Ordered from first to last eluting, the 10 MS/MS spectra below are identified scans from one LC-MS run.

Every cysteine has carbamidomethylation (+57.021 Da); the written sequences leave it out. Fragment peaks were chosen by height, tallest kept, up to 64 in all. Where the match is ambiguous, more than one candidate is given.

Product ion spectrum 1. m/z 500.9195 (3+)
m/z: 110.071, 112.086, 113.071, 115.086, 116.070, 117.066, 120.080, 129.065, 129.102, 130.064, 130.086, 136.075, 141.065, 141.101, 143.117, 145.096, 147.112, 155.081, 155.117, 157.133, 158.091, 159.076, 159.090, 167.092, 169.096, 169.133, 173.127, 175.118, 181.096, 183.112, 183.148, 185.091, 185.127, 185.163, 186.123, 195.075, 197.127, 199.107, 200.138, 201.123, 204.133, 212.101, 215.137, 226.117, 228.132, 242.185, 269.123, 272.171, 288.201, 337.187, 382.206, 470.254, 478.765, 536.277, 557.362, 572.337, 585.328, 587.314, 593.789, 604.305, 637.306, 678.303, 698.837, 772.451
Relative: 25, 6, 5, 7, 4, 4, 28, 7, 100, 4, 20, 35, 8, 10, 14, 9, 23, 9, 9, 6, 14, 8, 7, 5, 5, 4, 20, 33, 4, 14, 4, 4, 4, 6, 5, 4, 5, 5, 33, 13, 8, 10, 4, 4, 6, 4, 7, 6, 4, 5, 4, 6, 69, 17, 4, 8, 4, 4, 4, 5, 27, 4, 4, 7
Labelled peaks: y1 +R 175.118, y5 604.305, y8^2+ +PVR 478.765, y9^2+ +D 536.277, y10^2+ +D 593.789, y11^2+ +S 637.306, b2 +NL 228.132, y1-NH3 158.091, y8-NH3^2+ 470.254, a2 200.138, immonium R-NH3 112.086
Ranked matches:
1) NLSDDPVRVSNER (firm, 99%)
Formula: C60H101N21O24
Precursor error: +2.6 ppm
From protein: peptidylprolyl isomerase (PTTT1_LOCUS21879, A0A8J9T5A8)
Position in protein: 39-51

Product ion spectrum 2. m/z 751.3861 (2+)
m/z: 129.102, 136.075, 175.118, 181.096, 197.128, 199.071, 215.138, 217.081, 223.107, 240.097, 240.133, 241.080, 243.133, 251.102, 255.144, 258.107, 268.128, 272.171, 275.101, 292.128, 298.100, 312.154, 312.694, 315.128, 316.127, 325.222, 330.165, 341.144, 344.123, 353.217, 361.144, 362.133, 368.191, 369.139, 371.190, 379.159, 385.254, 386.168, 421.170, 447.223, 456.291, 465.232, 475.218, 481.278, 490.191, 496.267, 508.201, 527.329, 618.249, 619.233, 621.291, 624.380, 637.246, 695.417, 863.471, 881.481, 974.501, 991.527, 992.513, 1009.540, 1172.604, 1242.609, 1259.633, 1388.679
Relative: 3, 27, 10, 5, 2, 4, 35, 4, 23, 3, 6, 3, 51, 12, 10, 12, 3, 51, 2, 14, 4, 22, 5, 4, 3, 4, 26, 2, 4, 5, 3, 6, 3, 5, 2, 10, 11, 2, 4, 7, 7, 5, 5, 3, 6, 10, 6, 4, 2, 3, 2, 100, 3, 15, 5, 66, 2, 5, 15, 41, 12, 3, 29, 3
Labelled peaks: y1 +R 175.118, y2 +P 272.171, y3 +I 385.254, y4 +A 456.291, y5 +A 527.329, y6 +P 624.380, y7 +A 695.417, y9 +EG 881.481, y10 +Q 1009.540, y11 +Y 1172.604, y12 +S 1259.633, y13 +E 1388.679, b2 +IE 243.133, b3 +S 330.165, b5 +YQ 621.291, y2-NH3 255.144, y9-H2O 863.471, y10-H2O 991.527, y10-NH3 992.513, y10-H2O^2+ 496.267, y12-NH3 1242.609, b3-H2O 312.154, b4-H2O 475.218, a2 215.138, internal-ES-H2O 199.071, internal-ES 217.081, internal-SY-CO 223.107, internal-QE-H2O 240.097, internal-APA 240.133, internal-SY 251.102, internal-QE 258.107, internal-YQ 292.128, internal-QEG 315.128, internal-PAAI 353.217, internal-SYQ 379.159, internal-QEGA 386.168, internal-YQE 421.170, internal-ESYQ 508.201, immonium Y 136.075
Ranked matches:
1) IESYQEGAPAAIPR (firm, 99%)
Formula: C66H104N18O22
Precursor error: +0.3 ppm
From protein: Carbonic anhydrase (CA, Q945G8)
Position in protein: 226-239

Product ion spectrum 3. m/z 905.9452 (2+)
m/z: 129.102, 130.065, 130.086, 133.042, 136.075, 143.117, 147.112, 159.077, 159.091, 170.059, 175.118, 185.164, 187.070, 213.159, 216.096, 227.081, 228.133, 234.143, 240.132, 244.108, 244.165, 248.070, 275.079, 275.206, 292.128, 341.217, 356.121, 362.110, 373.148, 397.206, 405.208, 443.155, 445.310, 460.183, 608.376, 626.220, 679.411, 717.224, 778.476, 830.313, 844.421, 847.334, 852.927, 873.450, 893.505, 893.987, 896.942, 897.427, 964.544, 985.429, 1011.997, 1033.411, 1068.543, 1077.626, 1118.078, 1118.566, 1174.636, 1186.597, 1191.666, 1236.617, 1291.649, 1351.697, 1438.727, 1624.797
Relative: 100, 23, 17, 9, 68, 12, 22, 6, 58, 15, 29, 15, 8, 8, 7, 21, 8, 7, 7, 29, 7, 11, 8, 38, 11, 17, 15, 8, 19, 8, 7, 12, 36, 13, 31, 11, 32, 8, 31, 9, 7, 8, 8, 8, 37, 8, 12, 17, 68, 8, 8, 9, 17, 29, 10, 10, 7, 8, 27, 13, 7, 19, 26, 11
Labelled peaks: y1 +K 147.112, y2 +K 275.206, y4 +GI 445.310, y5 +Y 608.376, y6 +A 679.411, y7 +V 778.476, y8 +D 893.505, y9 +A 964.544, y10 +L 1077.626, y11 +N 1191.666, y12 +C 1351.697, y13 +S 1438.727, y15 +GE 1624.797, b2 +WG 244.108, b3 +E 373.148, b4 +S 460.183, b7 +CNL 847.334, b9 +AD 1033.411, y1-H2O 129.102, y1-NH3 130.086, y11-NH3 1174.636, b6-NH3 717.224, b7-NH3 830.313, p-H2O^2+ 896.942, p-NH3^2+ 897.427, internal-GE-CO 159.077, internal-GE 187.070, internal-NL 228.133, internal-SC 248.070, internal-CN 275.079, internal-AYG 292.128, internal-SCN 362.110, internal-AYGI 405.208, immonium C(cam) 133.042, immonium Y 136.075, immonium W 159.091
Ranked matches:
1) WGESCNLADVAYGIKK (firm, 99%)
Formula: C80H123N21O25S
Precursor error: +2.1 ppm

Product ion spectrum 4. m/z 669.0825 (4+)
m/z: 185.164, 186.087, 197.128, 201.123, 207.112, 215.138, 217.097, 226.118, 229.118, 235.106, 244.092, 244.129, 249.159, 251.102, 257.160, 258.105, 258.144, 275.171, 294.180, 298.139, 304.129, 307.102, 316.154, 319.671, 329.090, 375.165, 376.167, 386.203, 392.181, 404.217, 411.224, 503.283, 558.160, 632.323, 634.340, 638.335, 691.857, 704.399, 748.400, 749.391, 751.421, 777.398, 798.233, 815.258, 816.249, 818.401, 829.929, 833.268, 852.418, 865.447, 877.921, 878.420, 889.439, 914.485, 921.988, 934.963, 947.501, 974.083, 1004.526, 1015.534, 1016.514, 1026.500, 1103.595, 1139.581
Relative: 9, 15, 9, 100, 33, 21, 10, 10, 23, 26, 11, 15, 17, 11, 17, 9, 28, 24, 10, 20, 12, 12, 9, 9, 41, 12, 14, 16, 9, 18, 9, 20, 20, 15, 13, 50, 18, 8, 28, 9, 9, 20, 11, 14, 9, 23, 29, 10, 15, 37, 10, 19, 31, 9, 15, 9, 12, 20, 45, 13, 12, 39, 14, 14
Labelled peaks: y6 638.335, y6^2+ 319.671, y7 +L 751.421, y8 +Y 914.485, y9 +T 1015.534, y16^2+ 877.921, b2 +DI 229.118, b3 +S 316.154, b3-H2O 298.139, b4-H2O 411.224, a2 201.123, internal-DYI 392.181, y16^2+ 13C 878.420
Ranked matches:
1) DISLVDYIACKGDHATYLPHTAGR (good, 90%)
Formula: C117H181N33O37S
Precursor error: -0.3 ppm
From protein: Small ribosomal subunit protein uS7 domain-containing protein (PHATRDRAFT_29097, B7G544)
Position in protein: 53-76

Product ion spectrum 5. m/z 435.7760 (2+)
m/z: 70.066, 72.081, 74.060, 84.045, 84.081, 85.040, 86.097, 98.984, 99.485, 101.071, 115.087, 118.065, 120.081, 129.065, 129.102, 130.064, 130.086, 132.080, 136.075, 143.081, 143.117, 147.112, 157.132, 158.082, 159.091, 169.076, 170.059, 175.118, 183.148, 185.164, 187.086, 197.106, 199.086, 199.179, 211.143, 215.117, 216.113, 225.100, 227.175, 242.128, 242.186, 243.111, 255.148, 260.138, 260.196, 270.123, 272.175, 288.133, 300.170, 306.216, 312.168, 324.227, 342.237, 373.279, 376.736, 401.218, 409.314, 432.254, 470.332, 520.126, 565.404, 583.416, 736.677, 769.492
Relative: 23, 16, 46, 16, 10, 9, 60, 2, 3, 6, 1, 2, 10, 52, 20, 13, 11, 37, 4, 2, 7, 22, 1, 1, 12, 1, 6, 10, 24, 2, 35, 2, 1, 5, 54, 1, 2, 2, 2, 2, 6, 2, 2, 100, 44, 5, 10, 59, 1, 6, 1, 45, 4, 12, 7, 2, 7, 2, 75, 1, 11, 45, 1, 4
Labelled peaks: y1 +K 147.112, y2 +L 260.196, y3 +L 373.279, y4 +P 470.332, y5 +L 583.416, y6 +W 769.492, b2 +TW 288.133, b3 +L 401.218, y1-H2O 129.102, y1-NH3 130.086, y2-H2O 242.186, y6-NH3^2+ 376.736, b2-H2O 270.123, a1 74.060, a2 260.138, internal-LP-CO 183.148, internal-LL-CO 199.179, internal-LP 211.143, internal-LL 227.175, internal-WL-CO 272.175, internal-WL 300.170, internal-LPL 324.227, immonium P 70.066, immonium K-NH3 84.081, immonium L/I 86.097, immonium W 159.091
Ranked matches:
1) TWLPLLK (firm, 99%)
Formula: C44H71N9O9
Precursor error: -0.0 ppm
From protein: Uncharacterized protein (PHATRDRAFT_46979, B7G215)
Position in protein: 279-285

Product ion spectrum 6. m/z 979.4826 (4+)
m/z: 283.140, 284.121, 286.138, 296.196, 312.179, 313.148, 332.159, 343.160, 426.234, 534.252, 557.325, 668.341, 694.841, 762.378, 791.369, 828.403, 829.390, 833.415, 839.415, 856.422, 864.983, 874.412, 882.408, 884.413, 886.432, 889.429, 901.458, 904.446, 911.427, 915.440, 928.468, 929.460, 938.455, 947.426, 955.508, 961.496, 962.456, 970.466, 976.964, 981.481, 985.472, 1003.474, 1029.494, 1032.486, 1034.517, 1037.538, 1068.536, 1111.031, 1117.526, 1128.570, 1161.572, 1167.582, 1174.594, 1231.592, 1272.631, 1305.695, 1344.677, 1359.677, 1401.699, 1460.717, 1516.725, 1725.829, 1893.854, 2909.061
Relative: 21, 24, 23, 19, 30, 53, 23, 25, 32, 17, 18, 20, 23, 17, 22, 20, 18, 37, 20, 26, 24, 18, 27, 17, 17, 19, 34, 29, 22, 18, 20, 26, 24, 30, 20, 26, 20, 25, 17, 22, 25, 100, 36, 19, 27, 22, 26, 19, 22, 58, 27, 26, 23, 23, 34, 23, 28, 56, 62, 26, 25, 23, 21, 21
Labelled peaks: y2 +HR 312.179, y8 901.458, y9 +Q 1029.494, y10 +V 1128.570, y12 +GS 1272.631, y13 +S 1359.677, y14 +T 1460.717, y17^2+ +TSD 882.408, y19^2+ +IE 1003.474, b6 762.378, b7 +A 833.415, b8 +A 904.446, y6-H2O 668.341, y8-NH3 884.413, b8-H2O 886.432, b10-NH3 1117.526, b15-H2O^2+ 839.415, b21-H2O^2+ 1161.572
Ranked matches:
1) NKQYLDAAETFTEALTLIETSDTSGSVQNTSSSLHR (good, 90%)
Formula: C165H264N46O64
Precursor error: +5.0 ppm
From protein: Ancillary SecYEG translocon subunit/Cell division coordinator CpoB TPR domain-containing protein (PHATRDRAFT_47492, B7G3J4)
Position in protein: 114-149

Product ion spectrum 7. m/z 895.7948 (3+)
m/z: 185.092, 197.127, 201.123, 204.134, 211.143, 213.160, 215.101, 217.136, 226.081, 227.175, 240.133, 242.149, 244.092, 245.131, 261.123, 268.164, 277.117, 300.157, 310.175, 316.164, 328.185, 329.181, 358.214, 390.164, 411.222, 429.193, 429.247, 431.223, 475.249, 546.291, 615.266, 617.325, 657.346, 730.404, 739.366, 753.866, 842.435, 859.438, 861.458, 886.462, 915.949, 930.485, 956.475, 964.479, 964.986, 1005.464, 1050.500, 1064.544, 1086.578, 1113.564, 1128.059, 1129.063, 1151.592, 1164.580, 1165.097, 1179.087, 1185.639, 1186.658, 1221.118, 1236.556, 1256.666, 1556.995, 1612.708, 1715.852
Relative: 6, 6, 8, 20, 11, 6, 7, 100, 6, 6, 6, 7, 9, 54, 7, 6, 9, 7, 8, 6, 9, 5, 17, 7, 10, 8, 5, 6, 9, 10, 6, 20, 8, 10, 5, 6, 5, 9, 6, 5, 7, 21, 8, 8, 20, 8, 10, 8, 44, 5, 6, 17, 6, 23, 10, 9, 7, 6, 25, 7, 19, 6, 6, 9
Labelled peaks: y4 475.249, y5 +A 546.291, y6 +A 617.325, y7 +I 730.404, y8 +E 859.438, y9 +A 930.485, y11 +GV 1086.578, y12 +V 1185.639, y13 +A 1256.666, y21^2+ 1064.544, y22^2+ +E 1129.063, y23^2+ +A 1164.580, y24^2+ +L 1221.118, b2 +MI 245.131, b3 +L 358.214, b4 +A 429.247, y3-H2O 329.181, y6-H2O^2+ 300.157, y8-NH3 842.435, a2 217.136, internal-IL 227.175, internal-LAED 429.193
Ranked matches:
1) MILAEDLEDAAEKAVGVAEIAAQAEK (firm, 99%)
Formula: C115H193N29O42S
Precursor error: +1.8 ppm
From protein: Succinate--CoA ligase [ADP-forming] subunit beta, mitochondrial (PHATRDRAFT_26921, B7FXA2)
Position in protein: 406-431

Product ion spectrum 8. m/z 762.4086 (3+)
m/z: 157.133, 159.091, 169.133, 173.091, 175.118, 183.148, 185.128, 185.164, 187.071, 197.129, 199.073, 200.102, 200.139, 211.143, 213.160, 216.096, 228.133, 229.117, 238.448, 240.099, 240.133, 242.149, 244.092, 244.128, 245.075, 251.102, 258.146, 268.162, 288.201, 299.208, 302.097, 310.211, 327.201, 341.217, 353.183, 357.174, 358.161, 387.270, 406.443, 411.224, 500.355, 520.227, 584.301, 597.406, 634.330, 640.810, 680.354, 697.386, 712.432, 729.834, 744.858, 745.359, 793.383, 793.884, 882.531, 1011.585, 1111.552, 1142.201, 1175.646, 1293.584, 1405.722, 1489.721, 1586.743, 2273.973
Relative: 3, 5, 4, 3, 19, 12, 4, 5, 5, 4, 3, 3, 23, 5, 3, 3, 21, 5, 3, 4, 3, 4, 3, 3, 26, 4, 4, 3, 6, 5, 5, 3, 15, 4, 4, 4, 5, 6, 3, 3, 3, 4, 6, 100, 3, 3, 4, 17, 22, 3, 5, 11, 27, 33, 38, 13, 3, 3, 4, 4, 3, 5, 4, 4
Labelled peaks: y1 +R 175.118, y2 +L 288.201, y3 +V 387.270, y4 +I 500.355, y5 +P 597.406, y5^2+ 299.208, y6 +D 712.432, y8 +GL 882.531, y9 +E 1011.585, b2 +NL 228.133, b3 +V 327.201, b5 +EQ 584.301, b6 +I 697.386, b10 1111.552, b6-NH3 680.354, a2 200.139, internal-LA-CO 157.133, internal-PI-CO 183.148, internal-LA 185.128, internal-LV-CO 185.164, internal-AD 187.071, internal-PI 211.143, internal-LV 213.160, internal-VE 229.117, internal-QI 242.149, internal-ADD 302.097, internal-PIV 310.211, internal-VEQ 357.174
Ranked matches:
1) NLVEQILADDYEGLDPIVLR (firm, 99%)
Formula: C102H165N25O34
Precursor error: +3.9 ppm
From protein: DUF6817 domain-containing protein (PTTT1_LOCUS39261, A0A8J9SSX1)
Position in protein: 26-45

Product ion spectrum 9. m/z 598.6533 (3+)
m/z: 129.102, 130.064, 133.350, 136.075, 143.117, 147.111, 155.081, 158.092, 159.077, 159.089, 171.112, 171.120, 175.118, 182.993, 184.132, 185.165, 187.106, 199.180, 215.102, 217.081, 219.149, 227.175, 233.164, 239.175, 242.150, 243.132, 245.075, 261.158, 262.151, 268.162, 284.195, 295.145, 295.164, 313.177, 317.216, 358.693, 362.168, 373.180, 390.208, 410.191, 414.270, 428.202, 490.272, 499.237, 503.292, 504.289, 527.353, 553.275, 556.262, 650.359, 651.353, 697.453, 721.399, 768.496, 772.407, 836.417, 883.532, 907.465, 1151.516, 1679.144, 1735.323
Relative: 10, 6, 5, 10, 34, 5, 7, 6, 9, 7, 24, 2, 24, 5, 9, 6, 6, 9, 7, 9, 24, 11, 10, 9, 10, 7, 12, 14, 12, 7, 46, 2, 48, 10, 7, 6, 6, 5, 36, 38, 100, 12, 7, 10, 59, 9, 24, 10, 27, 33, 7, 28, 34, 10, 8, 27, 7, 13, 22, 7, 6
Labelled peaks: y1 +R 175.118, y2 +S 262.151, y3 +Q 390.208, y4 +L 503.292, y5 +F 650.359, y6 +A 721.399, y7 +D 836.417, y8 +A 907.465, y10 +DE 1151.516, b2 +GL 171.112, b3 +L 284.195, y1-NH3 158.092, y3-NH3 373.180, a2 143.117, internal-FVD 362.168
Ranked matches:
1) GLLLFVDEADAFLQSR (firm, 99%)
Formula: C82H128N20O25
Precursor error: +1.2 ppm
From protein: AAA+ ATPase domain-containing protein (PHATRDRAFT_44478, B7FU93)
Position in protein: 391-406

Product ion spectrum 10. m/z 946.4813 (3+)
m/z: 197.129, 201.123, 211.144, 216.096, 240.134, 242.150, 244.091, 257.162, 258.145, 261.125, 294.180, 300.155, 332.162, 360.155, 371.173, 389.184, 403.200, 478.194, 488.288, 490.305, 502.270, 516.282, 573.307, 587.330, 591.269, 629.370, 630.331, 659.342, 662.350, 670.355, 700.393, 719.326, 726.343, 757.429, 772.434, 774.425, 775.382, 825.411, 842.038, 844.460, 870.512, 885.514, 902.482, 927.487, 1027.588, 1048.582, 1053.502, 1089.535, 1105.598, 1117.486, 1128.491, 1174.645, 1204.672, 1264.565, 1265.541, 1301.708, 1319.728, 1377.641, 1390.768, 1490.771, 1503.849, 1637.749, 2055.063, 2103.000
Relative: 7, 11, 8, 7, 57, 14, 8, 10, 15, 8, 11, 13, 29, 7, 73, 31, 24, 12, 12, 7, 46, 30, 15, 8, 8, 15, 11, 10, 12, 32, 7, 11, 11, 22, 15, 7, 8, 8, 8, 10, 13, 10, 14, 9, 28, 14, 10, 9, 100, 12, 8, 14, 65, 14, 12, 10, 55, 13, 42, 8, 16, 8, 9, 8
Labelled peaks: y2 +FK 294.180, y6 726.343, y9 +NNY 1117.486, y10 +F 1264.565, y11 +L 1377.641, b3 +LAM[+15.9949] 332.162, b5 +LA 516.282, b6 +I 629.370, b7 +A 700.393, b8 +G 757.429, b9 +I 870.512, y6-CH4SO 662.350, y7-CH4SO 825.411, a5 488.288
Ranked matches:
1) LAM[+15.9949]LAIAGIYAQDILFNNYGDM[+15.9949]LFK (good, 90%)
Formula: C131H201N29O37S2
Precursor error: +1.4 ppm
From protein: Protein fucoxanthin chlorophyll a/c protein (PTTT1_LOCUS2598, A0A8J9T4S5)
Position in protein: 168-192

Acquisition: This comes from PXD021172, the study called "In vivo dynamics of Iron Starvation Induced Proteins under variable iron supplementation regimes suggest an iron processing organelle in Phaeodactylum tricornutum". The origin of the sample is Phaeodactylum tricornutum. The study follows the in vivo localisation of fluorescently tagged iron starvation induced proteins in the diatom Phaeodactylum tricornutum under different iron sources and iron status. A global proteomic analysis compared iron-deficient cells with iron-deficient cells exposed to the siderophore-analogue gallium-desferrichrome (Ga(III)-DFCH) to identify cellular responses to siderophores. Conditions of this sample: material: cells. Digestion enzyme: trypsin. Acquisition was done on Q Exactive Plus.